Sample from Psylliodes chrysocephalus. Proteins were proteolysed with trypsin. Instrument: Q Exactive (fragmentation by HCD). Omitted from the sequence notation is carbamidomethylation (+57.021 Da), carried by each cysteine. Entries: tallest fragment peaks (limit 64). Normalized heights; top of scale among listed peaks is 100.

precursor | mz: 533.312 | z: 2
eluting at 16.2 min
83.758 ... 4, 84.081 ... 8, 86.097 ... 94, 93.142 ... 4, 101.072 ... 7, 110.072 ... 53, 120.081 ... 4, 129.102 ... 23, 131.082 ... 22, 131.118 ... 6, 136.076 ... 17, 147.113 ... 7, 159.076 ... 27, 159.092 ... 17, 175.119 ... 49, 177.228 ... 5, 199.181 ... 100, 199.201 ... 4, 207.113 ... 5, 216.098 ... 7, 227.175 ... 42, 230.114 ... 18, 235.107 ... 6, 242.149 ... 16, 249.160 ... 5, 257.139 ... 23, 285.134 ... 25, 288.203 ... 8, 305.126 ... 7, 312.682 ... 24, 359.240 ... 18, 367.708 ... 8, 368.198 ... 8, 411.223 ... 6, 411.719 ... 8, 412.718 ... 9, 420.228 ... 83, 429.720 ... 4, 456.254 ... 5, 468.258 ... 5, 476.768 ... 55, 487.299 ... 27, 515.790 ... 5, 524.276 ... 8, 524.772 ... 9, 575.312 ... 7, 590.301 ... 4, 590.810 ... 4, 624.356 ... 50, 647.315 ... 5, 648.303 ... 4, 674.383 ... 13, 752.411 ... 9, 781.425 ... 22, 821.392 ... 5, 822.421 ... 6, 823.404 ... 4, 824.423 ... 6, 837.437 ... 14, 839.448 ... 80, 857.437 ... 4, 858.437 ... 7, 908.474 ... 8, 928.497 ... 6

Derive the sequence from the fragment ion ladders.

The 2+ precursor ion, m/z 533.312, has neutral mass 1064.609 Da.

y ladder from the C-terminus, baseline water + proton = 19.018:
y1 175.119: +156.101 = R
y2 288.203: +113.084 = L/I
y3 359.240: +71.037 = A
y4 487.299: +128.059 = Q
y5 624.356: +137.057 = H
y6 752.411: +128.055 = Q
y7 839.448: +87.037 = S
Delta (MH+ - last y): 226.17 = perhaps L/I + L/I

From these steps alone: <226.17>SQHQALR. Mass does not tell L from I, so L stands for either.

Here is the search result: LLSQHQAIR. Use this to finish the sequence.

226.17 Da is LL, whose residues add up to 226.168.
The whole peptide comes to 1064.609 Da, against 1064.609 measured.

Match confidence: confident, 99%
Annotated peaks: a(2) at 199.181, immonium L/I at 86.097, y(7)²⁺ at 420.228, y(7) at 839.448, y(8)²⁺ at 476.768, immonium H at 110.072, y(5) at 624.356, y(1) at 175.119, b(2) at 227.175, y(4) at 487.299, y(5)²⁺ at 312.682, y(3) at 359.240, y(6) at 752.411, y(6)-NH3²⁺ at 368.198, y(2) at 288.203, y(7)-NH3²⁺ at 411.719, immonium Q at 101.072, SQ internal at 216.098, y(7)-NH3 at 822.421, y(7)-H2O²⁺ at 411.223, y(8)-NH3²⁺ at 468.258